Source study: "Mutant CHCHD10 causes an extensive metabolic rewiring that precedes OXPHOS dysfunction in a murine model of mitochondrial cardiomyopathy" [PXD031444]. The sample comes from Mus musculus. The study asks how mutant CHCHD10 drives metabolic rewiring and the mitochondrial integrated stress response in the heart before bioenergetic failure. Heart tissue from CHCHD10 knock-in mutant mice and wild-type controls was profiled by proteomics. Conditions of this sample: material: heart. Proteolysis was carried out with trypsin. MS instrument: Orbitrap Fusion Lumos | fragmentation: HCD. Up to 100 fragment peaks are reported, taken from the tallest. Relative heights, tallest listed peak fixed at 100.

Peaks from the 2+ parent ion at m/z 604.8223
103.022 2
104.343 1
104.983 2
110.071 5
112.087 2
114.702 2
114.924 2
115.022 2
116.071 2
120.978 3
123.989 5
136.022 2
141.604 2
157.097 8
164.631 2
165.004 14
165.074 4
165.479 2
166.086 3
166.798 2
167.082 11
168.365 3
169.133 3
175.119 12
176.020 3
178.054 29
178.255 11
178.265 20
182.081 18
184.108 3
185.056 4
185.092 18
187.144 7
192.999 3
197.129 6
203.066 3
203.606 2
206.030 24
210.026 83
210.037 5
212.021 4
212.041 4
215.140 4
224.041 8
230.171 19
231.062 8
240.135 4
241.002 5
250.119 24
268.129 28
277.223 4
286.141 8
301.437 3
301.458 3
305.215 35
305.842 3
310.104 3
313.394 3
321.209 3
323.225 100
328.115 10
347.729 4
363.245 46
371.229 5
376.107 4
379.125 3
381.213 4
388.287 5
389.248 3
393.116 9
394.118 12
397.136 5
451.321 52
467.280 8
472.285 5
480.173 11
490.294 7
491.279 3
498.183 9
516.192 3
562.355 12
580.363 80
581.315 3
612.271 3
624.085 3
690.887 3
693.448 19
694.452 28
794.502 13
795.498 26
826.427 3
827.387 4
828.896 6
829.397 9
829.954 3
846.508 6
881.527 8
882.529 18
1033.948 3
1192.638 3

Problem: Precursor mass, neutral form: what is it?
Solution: Subtract 1.00728 from the m/z and multiply the result by 2: 1207.630 Da.

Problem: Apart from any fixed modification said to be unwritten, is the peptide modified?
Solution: Yes, namely a TMTpro tag on K8.

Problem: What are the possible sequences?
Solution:
* DDPSTIEK[TMTpro] (99%)

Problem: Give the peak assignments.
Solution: 451.321 [y1], 580.363 [y2], 693.448 [y3], 794.502 [y4], 881.527 [y5], 231.062 [b2], 328.115 [b3], 516.192 [b5], 562.355 [y2-H2O], 310.104 [b3-H2O], 397.136 [b4-H2O], 498.183 [b5-H2O], 203.066 [a2], 268.129 [int PST-H2O], 286.141 [int PST], 305.215 [whole tag]

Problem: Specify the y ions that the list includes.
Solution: y1, y2, y3, y4 and y5.

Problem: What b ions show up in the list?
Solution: b2, b3 and b5.